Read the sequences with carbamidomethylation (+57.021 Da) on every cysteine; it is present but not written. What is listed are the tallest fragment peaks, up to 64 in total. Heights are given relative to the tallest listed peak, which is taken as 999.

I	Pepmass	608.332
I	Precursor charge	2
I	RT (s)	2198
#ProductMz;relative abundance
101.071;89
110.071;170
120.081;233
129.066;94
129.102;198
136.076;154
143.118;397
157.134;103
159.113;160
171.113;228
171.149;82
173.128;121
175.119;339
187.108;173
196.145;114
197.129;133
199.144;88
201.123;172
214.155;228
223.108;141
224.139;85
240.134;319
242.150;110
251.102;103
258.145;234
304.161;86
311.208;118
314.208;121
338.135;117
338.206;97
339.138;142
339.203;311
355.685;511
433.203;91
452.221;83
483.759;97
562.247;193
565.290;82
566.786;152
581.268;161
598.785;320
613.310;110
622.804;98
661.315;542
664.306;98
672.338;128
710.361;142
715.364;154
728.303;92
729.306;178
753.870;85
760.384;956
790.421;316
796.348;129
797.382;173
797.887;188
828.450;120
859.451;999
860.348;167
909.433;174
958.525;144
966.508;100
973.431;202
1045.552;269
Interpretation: GLSVVVVEEER
ID confidence: 99%
Modifications: none; Calculated monoisotopic mass: 1214.6507 Da; Explained intensity: 47%; Backbone bonds with an ion: 9 of 10; Precursor neutral mass: 1214.649 Da; Order not shown by the fragments: G1-L2
Identified fragments: y1 +R (175.12), y2 +E (304.16), y3 +E (433.20), y4 +E (562.25), y5 +V (661.32), y6 +V (760.38), y7 +V (859.45), y8 +V (958.53), y9 +S (1045.55), b2 +GL (171.11), b3 +S (258.15), b3-H2O (240.13), b4-H2O (339.20), a2 (143.12), int(SV-CO) (159.11), int(VV-CO) (171.15), int(LS-CO) (173.13), int(SV) (187.11), int(VV) (199.14), int(LS) (201.12)

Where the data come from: The peptides come from proteins digested with trypsin. Peptides were fragmented with HCD and the spectra were recorded on Orbitrap Exploris 480.